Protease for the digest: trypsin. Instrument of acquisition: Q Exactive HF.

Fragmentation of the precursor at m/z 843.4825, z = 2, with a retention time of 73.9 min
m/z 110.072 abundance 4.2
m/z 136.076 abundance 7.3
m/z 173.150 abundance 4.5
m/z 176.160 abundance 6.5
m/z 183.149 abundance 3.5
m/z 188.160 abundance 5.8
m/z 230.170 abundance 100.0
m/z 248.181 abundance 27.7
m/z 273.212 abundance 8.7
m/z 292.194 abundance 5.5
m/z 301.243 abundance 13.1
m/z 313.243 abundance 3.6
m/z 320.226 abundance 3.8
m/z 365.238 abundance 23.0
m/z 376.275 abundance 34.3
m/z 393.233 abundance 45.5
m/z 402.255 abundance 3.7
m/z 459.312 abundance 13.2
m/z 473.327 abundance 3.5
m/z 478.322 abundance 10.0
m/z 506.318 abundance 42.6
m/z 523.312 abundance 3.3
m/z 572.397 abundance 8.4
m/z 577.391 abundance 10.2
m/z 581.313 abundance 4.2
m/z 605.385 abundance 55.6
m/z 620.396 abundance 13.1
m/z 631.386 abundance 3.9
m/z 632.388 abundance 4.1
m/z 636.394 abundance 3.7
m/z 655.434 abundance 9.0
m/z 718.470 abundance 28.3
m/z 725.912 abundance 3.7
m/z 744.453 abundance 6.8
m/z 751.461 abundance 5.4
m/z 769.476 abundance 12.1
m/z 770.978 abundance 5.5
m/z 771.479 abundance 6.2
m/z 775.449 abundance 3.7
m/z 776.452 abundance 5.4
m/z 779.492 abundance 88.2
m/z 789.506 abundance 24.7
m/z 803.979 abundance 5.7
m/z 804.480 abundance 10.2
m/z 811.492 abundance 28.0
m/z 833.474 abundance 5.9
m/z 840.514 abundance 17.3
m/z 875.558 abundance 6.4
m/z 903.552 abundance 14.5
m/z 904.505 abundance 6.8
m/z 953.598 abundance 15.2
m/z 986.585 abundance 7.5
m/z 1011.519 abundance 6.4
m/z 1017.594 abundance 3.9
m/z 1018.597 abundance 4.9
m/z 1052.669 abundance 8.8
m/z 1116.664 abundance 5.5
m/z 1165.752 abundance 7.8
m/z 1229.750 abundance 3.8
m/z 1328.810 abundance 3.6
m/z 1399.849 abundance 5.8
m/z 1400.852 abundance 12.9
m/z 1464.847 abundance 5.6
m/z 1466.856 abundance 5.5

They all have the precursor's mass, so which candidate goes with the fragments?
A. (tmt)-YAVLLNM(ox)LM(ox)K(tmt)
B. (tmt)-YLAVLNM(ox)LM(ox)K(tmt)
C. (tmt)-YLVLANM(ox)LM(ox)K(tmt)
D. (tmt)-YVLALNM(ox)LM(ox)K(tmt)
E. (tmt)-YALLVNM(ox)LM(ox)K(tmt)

It's C: (tmt)-YLVLANM(ox)LM(ox)K(tmt).

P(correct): 99%
Fragment annotation: 376.275 y(1) +K(tmt) | 523.312 y(2) +M(ox) | 636.394 y(3) +L | 393.233 b(1) +(tmt)-Y | 506.318 b(2) +L | 605.385 b(3) +V | 718.470 b(4) +L | 789.506 b(5) +A | 903.552 b(6) +N | 459.312 y(2)-CH4SO | 572.397 y(3)-CH4SO | 833.474 y(5)-CH4SO | 904.505 y(6)-CH4SO | 1017.594 y(7)-CH4SO | 1116.664 y(8)-CH4SO | 1229.750 y(9)-CH4SO | 986.585 b(7)-CH4SO | 365.238 a(1) | 478.322 a(2) | 577.391 a(3) | 875.558 a(6) | 811.492 parent-CH4SO++ | 136.076 immonium Y | 230.170 intact tag | 1018.597 y(7)-CH4SO M+1